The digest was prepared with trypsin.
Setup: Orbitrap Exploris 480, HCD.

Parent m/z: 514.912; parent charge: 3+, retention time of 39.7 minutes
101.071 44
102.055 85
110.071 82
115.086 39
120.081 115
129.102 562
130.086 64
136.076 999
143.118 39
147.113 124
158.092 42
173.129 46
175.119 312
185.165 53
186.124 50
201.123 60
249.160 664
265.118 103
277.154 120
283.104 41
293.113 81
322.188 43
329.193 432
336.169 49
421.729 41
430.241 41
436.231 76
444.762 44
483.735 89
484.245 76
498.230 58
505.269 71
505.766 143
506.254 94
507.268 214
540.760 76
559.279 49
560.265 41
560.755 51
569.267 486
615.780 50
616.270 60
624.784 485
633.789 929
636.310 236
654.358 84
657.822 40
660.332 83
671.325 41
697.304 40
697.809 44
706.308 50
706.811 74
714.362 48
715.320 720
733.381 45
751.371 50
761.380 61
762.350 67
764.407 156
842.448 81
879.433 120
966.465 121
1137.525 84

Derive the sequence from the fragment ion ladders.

With m/z 514.912 and charge 3+, the precursor has a neutral mass of 1541.714 Da.

Reading the y ions from the C-terminus, with water plus a proton (19.018) as the start:
y1 175.119: +156.101 = R
y2 322.188: +147.069 = F
y3 436.231: +114.043 = N
y4 507.268: +71.037 = A
y5 636.310: +129.042 = E
y6 764.407: +128.097 = K
y7 879.433: +115.026 = D
y8 966.465: +87.032 = S
y10 1137.525: +171.060 = a mass that would fit G + N
Remainder from the last y ion to MH+: 405.20 = unidentified residues

Sequence with mass gaps: <405.20><171.060>SDKEANFR.

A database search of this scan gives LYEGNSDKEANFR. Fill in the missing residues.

The gap of 405.20 is LYE, calculated 405.190.
The gap of 171.060 is GN, calculated 171.064.
Calculated mass 1541.711 Da; observed 1541.714 Da.

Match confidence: 99%
Fragment matches: {"imm(E)": 102.055, "imm(F)": 120.081, "imm(Y)": 136.076, "y1-NH3": 158.092, "y1": 175.119, "a2": 249.160, "internal YE-CO": 265.118, "b2": 277.154, "internal YE": 293.113, "y2": 322.188, "y3": 436.231, "y8++": 483.735, "y4": 507.268, "y9++": 540.760, "y10-H2O++": 560.265, "y10-NH3++": 560.755, "y10++": 569.267, "y11-H2O++": 624.784, "y11++": 633.789, "y5": 636.310, "y12-NH3++": 706.811, "y12++": 715.320, "y6": 764.407, "y7": 879.433, "y8": 966.465, "y10": 1137.525}
Likely co-fragmented peptide: VGRNPM(+15.99)ITTEAPSR (3+), giving y4 430.241, y5 559.279, y6 660.332, b6 671.325, y7 761.380